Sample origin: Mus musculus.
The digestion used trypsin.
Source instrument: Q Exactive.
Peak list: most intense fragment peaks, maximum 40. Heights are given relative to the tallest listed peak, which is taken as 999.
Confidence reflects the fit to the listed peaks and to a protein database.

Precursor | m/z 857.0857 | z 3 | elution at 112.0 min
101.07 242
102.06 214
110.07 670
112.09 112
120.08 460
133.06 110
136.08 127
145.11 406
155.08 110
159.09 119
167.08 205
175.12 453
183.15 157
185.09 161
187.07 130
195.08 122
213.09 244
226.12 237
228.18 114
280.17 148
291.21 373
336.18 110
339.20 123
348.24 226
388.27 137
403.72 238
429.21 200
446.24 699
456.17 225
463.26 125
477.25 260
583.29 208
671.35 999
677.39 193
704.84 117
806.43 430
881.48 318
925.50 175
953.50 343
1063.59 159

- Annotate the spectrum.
  175.12 y1 +R, 446.24 y4 +PSS, 671.35 y6 +PQ, 336.18 y6 2+, 881.48 y8 +PL, 677.39 b3 +[+144.1021]-K[+144.1021]ME, 339.20 b3 2+, 806.43 b4 +E, 403.72 b4 2+, 953.50 b5 +F, 477.25 b5 2+, 583.29 b7 2+ +PD, 704.84 b9 2+ +QD, 429.21 y4-NH3, 1063.59 y10-H3PO4, 925.50 a5, 167.08 int(PS-H2O), 185.09 int(PS), 213.09 int(PD), 226.12 int(PQ), 456.17 int(PDQD), 101.07 immonium Q, 102.06 immonium E, 112.09 immonium R-NH3, 120.08 immonium F, 145.11 tag ion

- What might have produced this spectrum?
  [+144.1021]-K[+144.1021]MEEFPDQDIS[+79.9663]PLPQPSSR, 90%

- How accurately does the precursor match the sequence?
  Computed m/z 857.0798, giving +6.9 ppm error.

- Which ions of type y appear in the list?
  y1, y4, y6 and y8.